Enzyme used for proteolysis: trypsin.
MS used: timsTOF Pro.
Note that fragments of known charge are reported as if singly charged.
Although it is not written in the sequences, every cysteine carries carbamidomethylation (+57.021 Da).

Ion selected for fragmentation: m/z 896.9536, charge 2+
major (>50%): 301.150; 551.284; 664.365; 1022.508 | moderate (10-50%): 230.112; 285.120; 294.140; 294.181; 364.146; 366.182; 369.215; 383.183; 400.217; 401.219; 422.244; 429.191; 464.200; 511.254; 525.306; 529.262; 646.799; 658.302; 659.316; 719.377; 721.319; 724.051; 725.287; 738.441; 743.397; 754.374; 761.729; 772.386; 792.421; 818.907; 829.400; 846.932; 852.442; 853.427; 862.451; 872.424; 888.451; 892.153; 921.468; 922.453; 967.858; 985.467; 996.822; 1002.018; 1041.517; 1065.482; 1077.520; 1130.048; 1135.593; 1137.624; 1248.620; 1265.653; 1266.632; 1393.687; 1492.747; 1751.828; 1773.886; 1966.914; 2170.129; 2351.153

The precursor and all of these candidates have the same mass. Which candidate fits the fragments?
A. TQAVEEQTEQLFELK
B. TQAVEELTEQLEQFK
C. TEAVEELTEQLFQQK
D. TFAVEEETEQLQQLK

B, that is, TQAVEELTEQLEQFK. In terms of matched b and y ions, the counts are 8 for A, 16 for B, 1 for C and 0 for D.

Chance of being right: 99%
Fragment matches: 294.181 is y2, 422.244 is y3, 551.284 is y4, 664.365 is y5, 792.421 is y6, 921.468 is y7, 1022.508 is y8, 1135.593 is y9, 1393.687 is y11, 1492.747 is y12, 230.112 is b2, 301.150 is b3, 400.217 is b4, 529.262 is b5, 658.302 is b6, 872.424 is b8, 511.254 is b5-H2O, 754.374 is b7-NH3, 888.451 is p-NH3 2+